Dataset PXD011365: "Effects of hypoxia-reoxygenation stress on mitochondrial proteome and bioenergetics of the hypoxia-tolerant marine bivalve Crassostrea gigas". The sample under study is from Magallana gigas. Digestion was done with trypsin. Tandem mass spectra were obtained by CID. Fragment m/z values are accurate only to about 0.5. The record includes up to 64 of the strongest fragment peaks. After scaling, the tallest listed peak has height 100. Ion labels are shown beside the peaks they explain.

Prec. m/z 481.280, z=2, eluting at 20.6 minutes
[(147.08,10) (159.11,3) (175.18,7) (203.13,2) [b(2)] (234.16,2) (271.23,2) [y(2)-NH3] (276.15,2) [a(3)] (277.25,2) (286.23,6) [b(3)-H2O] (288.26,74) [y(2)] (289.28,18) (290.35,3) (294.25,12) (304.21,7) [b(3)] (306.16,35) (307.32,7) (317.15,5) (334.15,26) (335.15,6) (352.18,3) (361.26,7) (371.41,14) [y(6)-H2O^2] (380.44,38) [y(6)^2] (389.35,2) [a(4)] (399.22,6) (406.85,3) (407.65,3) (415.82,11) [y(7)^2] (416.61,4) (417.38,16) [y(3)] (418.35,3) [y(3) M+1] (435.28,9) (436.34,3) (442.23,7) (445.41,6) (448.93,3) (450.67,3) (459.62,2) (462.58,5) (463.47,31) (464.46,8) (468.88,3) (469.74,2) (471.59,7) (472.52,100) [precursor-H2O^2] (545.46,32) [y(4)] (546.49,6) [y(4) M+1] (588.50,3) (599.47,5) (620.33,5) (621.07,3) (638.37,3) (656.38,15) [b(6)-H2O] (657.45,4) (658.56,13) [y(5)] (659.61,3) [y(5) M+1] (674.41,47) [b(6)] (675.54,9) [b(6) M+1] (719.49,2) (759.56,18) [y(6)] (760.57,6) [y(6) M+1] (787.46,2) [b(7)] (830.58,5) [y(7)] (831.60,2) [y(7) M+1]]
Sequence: MATLKEIR (99%)
Modified residues: none
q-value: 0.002
Order taken from the database: none